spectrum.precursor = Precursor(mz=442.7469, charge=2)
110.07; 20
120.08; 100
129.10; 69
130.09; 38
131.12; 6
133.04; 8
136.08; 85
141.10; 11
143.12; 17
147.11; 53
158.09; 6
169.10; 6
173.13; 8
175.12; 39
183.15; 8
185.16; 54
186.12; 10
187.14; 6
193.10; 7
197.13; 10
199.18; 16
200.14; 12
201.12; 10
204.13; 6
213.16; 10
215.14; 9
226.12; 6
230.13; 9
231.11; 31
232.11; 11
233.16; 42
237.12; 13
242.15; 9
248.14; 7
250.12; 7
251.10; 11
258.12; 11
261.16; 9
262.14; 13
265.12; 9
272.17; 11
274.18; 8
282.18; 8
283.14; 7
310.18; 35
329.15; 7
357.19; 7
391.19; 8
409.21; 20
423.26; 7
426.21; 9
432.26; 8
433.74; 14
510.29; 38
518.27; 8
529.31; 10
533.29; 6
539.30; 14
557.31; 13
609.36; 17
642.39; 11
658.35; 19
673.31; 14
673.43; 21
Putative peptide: QFVSLYK - 0.99
Chemical formula: C43H65N9O11
Precursor error: -1.3 ppm
Share of listed intensity explained: 44%
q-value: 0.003
Source protein: Uncharacterized protein (GEV33_011200, A0A8J6HC23)
Species: Tenebrio molitor
Residues whose order the peaks leave open: Q1-F2
Matched peaks:
  120.08 imm(F)
  129.10 y1-H2O
  130.09 y1-NH3
  136.08 imm(Y)
  147.11 y1
  248.14 a2
  258.12 b2-H2O
  310.18 y2
  357.19 b3-H2O
  423.26 y3
  433.74 precursor-H2O 2+
  510.29 y4
  557.31 b5-H2O
  609.36 y5

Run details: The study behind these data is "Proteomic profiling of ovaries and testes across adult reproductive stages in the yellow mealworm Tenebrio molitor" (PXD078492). Organism: Tenebrio molitor. Gonad proteins digested to peptides; EASY-nLC 1200 with C18 trap and 15 cm analytical column, 120-min gradient, Q Exactive HF, data-dependent acquisition. Experimental condition: material: ovary; time: 1 days post-eclosion. The digesting enzyme was trypsin. Precursors were fragmented using HCD; instrument: Q Exactive HF.